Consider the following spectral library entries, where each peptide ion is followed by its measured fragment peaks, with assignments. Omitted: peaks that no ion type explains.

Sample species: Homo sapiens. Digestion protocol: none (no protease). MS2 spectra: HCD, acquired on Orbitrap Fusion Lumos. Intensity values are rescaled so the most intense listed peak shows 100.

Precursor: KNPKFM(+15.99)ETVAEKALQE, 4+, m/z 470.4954
120.081 = 25 imm. F
130.050 = 57 y1-18
148.060 = 100 y1
226.118 = 27 b2-17
243.144 = 26 b2
258.108 = 10 y2-18
259.092 = 37 y2-17
329.181 = 13 int. AEK
400.219 = 18 int. AEKA
487.741 = 49 b8-18^2+
488.234 = 18 b8-17^2+
496.746 = 54 b8^2+
497.594 = 22 b13^3+
535.288 = 21 b14^3+
537.274 = 22 b9-18^2+
546.281 = 27 b9^2+
571.308 = 28 y5-17
581.800 = 20 b10^2+
588.336 = 11 y5
646.320 = 35 b11^2+
700.351 = 29 y6-17
750.347 = 22 int. PKFM(+15.99)ET
771.388 = 26 y7-17
1291.630 = 10 b11
Certainty: very strong

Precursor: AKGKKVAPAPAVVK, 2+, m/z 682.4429
129.102 = 87 y1-18
147.113 = 21 y1
200.139 = 11 b2
246.181 = 36 y2
268.165 = 8 int. VAP
314.218 = 10 int. KGK
385.255 = 26 b4
490.320 = 8 y10^2+
510.322 = 44 b11^2+
545.858 = 27 y11-17^2+
559.855 = 59 b12^2+
582.875 = 29 y12^2+
609.389 = 43 b13^2+
612.419 = 27 b6
752.463 = 56 y8
851.538 = 100 b9
979.630 = 59 y10
1019.638 = 19 b11
1118.705 = 41 b12
1164.747 = 10 y12
1217.775 = 21 b13
Certainty: very strong

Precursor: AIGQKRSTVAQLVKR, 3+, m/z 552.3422
157.133 = 36 a2
175.119 = 7 y1
185.128 = 8 b2
303.214 = 3 y2
357.734 = 4 y6^2+
402.282 = 5 y3
471.277 = 3 b9^2+
490.966 = 15 y13^3+
492.798 = 3 y9-17^2+
506.800 = 3 b10^2+
515.365 = 7 y4
528.660 = 12 y14^3+
546.337 = 2 precursor-18^3+
546.666 = 15 precursor-17^3+
570.825 = 4 b11^2+
579.357 = 2 y10^2+
627.372 = 3 b12^2+
643.421 = 10 y5
676.902 = 2 b13^2+
707.436 = 5 y12^2+
714.462 = 11 y6
727.434 = 9 y13-17^2+
735.946 = 100 y13^2+
792.487 = 3 y14^2+
792.988 = 4 y14^2+ isotope
813.530 = 2 y7
941.550 = 2 b9
1012.586 = 2 b10
Certainty: very strong